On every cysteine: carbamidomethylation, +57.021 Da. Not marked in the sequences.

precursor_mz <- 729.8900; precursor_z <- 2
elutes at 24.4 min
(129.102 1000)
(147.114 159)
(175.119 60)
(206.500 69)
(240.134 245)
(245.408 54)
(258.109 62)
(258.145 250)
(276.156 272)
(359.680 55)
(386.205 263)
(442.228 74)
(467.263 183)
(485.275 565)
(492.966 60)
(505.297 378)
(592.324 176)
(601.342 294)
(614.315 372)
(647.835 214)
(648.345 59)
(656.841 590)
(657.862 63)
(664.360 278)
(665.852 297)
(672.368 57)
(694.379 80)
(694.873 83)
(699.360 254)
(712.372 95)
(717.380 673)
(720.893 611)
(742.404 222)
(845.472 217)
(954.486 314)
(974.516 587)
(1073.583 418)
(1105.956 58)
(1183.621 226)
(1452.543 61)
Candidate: AGEKVEKPDTKEK
Confidence in the match: fairly high, 90%
Mods: none
Calculated monoisotopic mass: 1457.7726 Da
Share of listed intensity explained: 84%
Protein match: Large ribosomal subunit protein eL6 (RPL6, Q02878)
Location: 2-14
Taxon: Homo sapiens
Residues the ladder does not order: G2-E3, P8-D9, T10-K11
Peaks accounted for:
- y1 +K, 147.114
- y2 +E, 276.156
- y4 +TK, 505.297
- y6 +PD, 717.380
- y7 +K, 845.472
- y8 +E, 974.516
- y9 +V, 1073.583
- y10^2 +K, 601.342
- y12^2 +GE, 694.379
- b3 +AGE, 258.109
- b4 +K, 386.205
- b5 +V, 485.275
- b6 +E, 614.315
- b7 +K, 742.404
- b9 +PD, 954.486
- b11 +TK, 1183.621
- b11^2, 592.324
- b12^2 +E, 656.841
- y1-18, 129.102
- y2-18, 258.145
- y6-18, 699.360
- b5-18, 467.263
- b12-18^2, 647.835
- parent-18^2, 720.893
- KPDT internal, 442.228

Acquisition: Taxon: Homo sapiens. Experimental condition: strain: HCC1937; material: cells; extract: HLA class I bound peptides (immunoprecipitation); method: Q Exactive. MS/MS fragmentation: HCD.